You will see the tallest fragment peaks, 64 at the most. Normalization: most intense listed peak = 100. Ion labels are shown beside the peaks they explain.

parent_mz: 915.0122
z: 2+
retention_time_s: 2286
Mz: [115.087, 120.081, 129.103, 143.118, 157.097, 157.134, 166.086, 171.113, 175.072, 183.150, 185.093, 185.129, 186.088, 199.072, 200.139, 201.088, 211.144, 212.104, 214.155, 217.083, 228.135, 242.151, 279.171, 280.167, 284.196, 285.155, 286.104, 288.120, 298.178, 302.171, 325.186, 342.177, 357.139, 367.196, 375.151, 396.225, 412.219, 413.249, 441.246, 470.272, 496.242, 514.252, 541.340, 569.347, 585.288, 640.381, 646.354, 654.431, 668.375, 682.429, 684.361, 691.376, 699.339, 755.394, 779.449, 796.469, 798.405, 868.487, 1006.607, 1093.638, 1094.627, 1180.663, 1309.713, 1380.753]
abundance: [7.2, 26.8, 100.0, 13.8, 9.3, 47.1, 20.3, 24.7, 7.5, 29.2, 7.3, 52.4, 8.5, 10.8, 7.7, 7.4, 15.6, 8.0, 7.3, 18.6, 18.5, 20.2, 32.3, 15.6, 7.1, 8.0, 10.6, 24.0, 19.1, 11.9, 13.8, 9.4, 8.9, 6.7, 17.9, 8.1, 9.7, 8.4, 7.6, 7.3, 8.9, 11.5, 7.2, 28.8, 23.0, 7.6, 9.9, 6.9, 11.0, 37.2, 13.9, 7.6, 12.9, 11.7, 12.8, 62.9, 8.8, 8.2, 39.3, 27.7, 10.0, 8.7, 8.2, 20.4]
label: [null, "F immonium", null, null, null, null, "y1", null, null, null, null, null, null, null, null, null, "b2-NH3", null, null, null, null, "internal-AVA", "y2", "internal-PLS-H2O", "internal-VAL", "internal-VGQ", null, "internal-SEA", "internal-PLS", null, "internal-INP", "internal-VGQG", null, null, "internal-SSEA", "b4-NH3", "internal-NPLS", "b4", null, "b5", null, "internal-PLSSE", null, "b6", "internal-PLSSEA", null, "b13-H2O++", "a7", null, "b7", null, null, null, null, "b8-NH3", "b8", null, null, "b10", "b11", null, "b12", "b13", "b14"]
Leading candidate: KVGQGVINPLSSEAVALF
Certainty: 0.99
Alternatives: -
Mods: none
Share of listed intensity explained: 51%
Backbone bonds with an ion: 12 of 17
From protein: Scleritin (I1VRM5)
Cleavage: one end was not made by the enzyme
Residues whose order the peaks leave open: K1-Q4, P9-L10, V15-A16

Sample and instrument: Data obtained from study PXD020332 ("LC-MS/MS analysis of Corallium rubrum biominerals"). Sample organism: Corallium rubrum. The sample: material: sclerites; extract: insoluble organic matrix (acetic acid insoluble); setting: aquarium-cultured colonies, 18 °C seawater. The digest was prepared with trypsin. Which instrument? Q Exactive HF.